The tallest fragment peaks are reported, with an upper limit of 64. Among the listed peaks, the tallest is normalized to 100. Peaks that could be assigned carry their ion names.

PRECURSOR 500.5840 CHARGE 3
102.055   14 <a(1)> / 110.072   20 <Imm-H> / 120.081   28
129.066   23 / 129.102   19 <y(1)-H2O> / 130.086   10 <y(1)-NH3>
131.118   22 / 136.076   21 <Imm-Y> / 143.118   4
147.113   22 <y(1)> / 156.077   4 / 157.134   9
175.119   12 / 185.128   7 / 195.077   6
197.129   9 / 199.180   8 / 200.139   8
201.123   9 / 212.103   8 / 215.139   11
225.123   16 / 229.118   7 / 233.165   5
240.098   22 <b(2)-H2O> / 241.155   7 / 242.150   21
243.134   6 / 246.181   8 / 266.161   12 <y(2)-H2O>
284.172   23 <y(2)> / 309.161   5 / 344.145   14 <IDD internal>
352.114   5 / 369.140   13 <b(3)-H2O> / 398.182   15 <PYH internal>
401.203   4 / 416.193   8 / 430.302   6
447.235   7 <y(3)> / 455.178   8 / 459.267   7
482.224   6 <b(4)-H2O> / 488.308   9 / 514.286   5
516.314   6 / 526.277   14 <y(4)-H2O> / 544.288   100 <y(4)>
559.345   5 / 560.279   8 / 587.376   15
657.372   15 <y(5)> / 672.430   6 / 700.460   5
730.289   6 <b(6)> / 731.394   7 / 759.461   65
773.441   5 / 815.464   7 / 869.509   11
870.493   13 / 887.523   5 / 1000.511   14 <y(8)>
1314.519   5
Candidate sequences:
- EQEIDDLLPYHK: 99%
Molecular formula: C67H102N16O23 | Precursor mass error: -0.1 ppm | Explained intensity: 45% | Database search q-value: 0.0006 | Precursor neutral mass: 1498.730 Da

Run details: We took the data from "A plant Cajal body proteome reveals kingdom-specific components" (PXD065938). Organism: Nicotiana benthamiana. Recorded for this sample: material: leaf; extract: streptavidin-enriched biotinylated proteins; treatment: biotin labelling; method: Q Exactive HF, top7; pooled peak list. Proteins were cut into peptides with trypsin. Processing: isotope clusters collapsed and converted to charge 1; other peaks left as measured.